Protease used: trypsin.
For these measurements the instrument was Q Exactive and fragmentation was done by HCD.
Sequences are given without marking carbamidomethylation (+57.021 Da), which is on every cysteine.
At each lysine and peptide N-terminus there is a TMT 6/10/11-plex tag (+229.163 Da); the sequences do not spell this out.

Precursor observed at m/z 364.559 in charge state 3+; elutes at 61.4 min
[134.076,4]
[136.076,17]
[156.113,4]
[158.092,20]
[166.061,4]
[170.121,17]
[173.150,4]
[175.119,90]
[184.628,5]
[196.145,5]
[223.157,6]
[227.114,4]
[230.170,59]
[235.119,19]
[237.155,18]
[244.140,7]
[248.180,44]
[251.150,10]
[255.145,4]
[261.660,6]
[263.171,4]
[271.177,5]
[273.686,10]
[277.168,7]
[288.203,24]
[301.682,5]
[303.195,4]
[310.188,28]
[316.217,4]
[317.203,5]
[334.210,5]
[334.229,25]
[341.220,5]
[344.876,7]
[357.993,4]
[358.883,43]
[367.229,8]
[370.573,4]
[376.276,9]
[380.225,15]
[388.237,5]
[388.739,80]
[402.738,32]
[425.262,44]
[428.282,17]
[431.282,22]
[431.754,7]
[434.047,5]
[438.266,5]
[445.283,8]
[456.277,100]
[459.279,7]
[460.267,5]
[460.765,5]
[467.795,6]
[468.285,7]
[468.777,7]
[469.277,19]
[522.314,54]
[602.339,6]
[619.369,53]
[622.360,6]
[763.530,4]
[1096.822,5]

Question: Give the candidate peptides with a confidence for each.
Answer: SRPPHLR [99%]

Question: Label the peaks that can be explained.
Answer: {"175.119": "y1", "288.203": "y2", "425.262": "y3", "522.314": "y4", "261.660": "y4(2+)", "619.369": "y5", "310.188": "y5(2+)", "388.237": "y6(2+)", "317.203": "b1", "237.155": "b2(2+)", "334.210": "b4(2+)", "402.738": "b5(2+)", "459.279": "b6(2+)", "158.092": "y1-NH3", "271.177": "y2-NH3", "602.339": "y5-NH3", "456.277": "b2-NH3", "277.168": "b3-NH3(2+)", "358.883": "p-NH3(3+)", "223.157": "int. HL-CO", "235.119": "int. PH", "251.150": "int. HL", "230.170": "intact tag"}

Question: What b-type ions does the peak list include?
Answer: b1, b2, b4, b5 and b6.